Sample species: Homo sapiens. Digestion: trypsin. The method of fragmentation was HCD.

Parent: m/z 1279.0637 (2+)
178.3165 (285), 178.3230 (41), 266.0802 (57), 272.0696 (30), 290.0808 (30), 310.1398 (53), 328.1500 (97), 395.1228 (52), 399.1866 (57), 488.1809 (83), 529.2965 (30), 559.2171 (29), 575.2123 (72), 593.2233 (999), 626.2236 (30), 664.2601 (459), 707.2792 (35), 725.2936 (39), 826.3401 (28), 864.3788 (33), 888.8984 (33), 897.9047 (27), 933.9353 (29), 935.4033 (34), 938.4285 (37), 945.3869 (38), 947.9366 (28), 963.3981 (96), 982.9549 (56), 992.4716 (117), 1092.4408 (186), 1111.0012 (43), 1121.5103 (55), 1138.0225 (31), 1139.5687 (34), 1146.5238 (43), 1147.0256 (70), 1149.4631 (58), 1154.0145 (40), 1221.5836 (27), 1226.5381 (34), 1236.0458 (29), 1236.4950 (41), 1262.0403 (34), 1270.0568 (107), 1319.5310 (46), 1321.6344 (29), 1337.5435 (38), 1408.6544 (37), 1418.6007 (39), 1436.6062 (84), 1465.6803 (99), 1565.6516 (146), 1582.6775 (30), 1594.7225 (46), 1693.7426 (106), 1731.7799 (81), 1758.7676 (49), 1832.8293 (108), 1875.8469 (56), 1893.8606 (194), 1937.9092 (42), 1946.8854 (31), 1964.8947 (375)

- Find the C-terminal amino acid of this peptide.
  Serine, symbol S.

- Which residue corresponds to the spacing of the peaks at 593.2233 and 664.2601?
  The match is alanine (A): gap 71.0368, residue mass 71.0371.

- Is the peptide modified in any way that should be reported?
  Yes, list carbamidomethylation on C4 and carbamidomethylation on C22.

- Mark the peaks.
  {"266.0802": "y_2", "395.1228": "y_3", "593.2233": "y_5", "664.2601": "y_6", "864.3788": "y_8", "992.4716": "y_9", "1121.5103": "y_10", "1321.6344": "y_12", "1408.6544": "y_13", "1465.6803": "y_14", "1594.7225": "y_15", "1731.7799": "y_16", "1832.8293": "y_17", "1154.0145": "y_21++", "626.2236": "b_5", "725.2936": "b_6", "826.3401": "b_7", "963.3981": "b_8", "1092.4408": "b_9", "1149.4631": "b_10", "1236.4950": "b_11", "1337.5435": "b_12", "1436.6062": "b_13", "1565.6516": "b_14", "1693.7426": "b_15", "897.9047": "b_16++", "1893.8606": "b_17", "1964.8947": "b_18", "982.9549": "b_18++", "1146.5238": "b_21++", "1226.5381": "b_22++", "575.2123": "y_5-H2O", "707.2792": "b_6-H2O", "945.3869": "b_8-H2O", "1319.5310": "b_12-H2O", "1418.6007": "b_13-H2O", "888.8984": "b_16-H2O++", "1875.8469": "b_17-H2O", "938.4285": "b_17-H2O++", "1946.8854": "b_18-H2O", "310.1398": "a_3", "935.4033": "a_8", "1270.0568": "parent-H2O++", "272.0696": "internal EC(cam)-H2O", "290.0808": "internal EC(cam)", "328.1500": "internal PTE", "399.1866": "internal APTE", "488.1809": "internal PTEC(cam)", "1147.0256": "b_21++ iso1"}

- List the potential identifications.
  SYSC(cam)QVTHEGSTVEKTVAPTEC(cam)S
Match confidence: secure, 99%
Competing matches: none

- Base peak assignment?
  Identity of m/z 593.2233: y_5 - the last 5 residues (PTECS), charge 1+.